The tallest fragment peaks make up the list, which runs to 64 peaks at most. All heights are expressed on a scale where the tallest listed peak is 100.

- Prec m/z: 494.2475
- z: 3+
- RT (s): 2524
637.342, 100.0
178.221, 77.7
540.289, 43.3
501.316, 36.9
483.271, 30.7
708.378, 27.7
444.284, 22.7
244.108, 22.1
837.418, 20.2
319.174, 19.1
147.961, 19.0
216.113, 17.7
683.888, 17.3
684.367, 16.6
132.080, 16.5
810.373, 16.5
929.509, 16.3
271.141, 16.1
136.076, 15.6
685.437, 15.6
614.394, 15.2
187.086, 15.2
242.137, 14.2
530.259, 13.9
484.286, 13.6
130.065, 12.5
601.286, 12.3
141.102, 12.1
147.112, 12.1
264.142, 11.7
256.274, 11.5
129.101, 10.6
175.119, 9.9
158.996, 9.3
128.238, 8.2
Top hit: GWTGK[GG]EAPGPNPR
Conf.: high, 99%
PTMs: a diglycine remnant of ubiquitin on K5 | Elemental formula: C64H97N21O20 | Residues whose order the peaks leave open: G1-W2, T3-K5, P10-P12
Annotation:
- 637.34: y(6)
- 540.29: y(5)
- 483.27: y(4)
- 708.38: y(7)
- 244.11: b(2)
- 837.42: y(8)
- 319.17: y(6)++
- 216.11: a(2)
- 242.14: y(4)++
- 530.26: internal TGK[GG]E
- 175.12: y(1)

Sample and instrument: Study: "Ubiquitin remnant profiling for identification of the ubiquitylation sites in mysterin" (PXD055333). Organism(s): Homo sapiens. Recorded for this sample: strain: HEK293T; material: cells; genotype: mysterin RING finger mutant (H4014N) overexpression; extract: K-ε-GG ubiquitin remnant peptide enrichment. Enzymatic digestion was performed using trypsin. Fragment spectra were generated by HCD and measured on Orbitrap Fusion Lumos.